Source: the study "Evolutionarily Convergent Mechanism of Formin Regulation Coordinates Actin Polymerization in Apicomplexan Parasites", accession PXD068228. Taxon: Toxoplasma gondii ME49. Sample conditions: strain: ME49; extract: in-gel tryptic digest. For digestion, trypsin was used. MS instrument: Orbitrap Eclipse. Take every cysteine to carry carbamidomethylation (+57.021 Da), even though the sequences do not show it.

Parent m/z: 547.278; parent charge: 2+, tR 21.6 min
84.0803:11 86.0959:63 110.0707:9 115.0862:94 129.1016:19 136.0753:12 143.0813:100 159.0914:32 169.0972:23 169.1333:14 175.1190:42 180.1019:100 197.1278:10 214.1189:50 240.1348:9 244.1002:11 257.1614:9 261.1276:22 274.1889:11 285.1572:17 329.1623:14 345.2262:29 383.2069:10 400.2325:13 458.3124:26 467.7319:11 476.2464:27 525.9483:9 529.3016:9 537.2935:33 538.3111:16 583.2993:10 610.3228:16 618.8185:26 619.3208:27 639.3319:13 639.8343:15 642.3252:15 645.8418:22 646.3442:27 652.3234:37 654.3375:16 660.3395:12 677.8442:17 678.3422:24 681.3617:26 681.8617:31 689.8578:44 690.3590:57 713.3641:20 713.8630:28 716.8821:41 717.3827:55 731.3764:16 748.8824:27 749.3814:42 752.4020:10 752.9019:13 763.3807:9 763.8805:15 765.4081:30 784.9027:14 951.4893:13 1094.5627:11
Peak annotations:
- L/I immonium, 86.0959
- H immonium, 110.0707
- a2, 115.0862
- b2, 143.0813
- W immonium, 159.0914
- y1, 175.1190
- b3, 329.1623
- y7++, 383.2069
- y4, 400.2325
- y8-NH3++, 467.7319
- y8++, 476.2464
- y5, 537.2935
- y6, 652.3234
- y7, 765.4081
- y8, 951.4893
Matches:
1. AAWIDHGAPR (99%)
Mods: none
Elemental formula: C49H72N16O13
Monoisotopic mass: 1092.5465 Da
Bonds covered: 6 of 9
Measured neutral mass: 1092.541 Da
Order not fixed by the main ion series: G7-P9